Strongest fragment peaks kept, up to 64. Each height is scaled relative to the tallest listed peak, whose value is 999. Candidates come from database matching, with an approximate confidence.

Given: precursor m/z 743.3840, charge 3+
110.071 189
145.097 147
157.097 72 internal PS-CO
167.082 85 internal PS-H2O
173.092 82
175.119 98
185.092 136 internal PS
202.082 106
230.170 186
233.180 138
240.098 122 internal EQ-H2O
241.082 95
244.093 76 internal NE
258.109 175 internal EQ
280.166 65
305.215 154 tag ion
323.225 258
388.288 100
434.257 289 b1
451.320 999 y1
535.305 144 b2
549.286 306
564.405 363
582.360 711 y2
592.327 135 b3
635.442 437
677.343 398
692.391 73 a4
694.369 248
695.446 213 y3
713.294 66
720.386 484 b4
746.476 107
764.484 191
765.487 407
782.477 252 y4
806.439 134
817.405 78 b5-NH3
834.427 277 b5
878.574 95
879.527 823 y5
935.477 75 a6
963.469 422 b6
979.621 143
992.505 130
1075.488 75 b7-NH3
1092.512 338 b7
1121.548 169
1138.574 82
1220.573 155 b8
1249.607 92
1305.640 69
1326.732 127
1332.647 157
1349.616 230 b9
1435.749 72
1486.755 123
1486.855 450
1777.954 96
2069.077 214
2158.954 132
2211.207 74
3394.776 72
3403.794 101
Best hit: [+304.2071]-ETGQNEEQEPSIMK[+304.2071]
Confidence in the match: firm
Chemical formula: C81[13C]14H156N20[15N]4O34S
Theoretical neutral mass: 2227.1288 Da
Mass error: +0.6 ppm
Share of listed intensity explained: 50%
Bond coverage: 13 of 13
Order not shown by the fragments: none

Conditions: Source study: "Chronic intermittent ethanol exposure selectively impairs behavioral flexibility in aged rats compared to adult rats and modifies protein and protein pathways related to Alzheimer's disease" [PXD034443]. The sample derives from Rattus norvegicus. Recorded for this sample: material: hippocampus; time: young adult (8 weeks old at start); tmt mix: ethanol gavage and water gavage rats; fraction: 11. enzyme=trypsin. The instrument used was Q Exactive HF.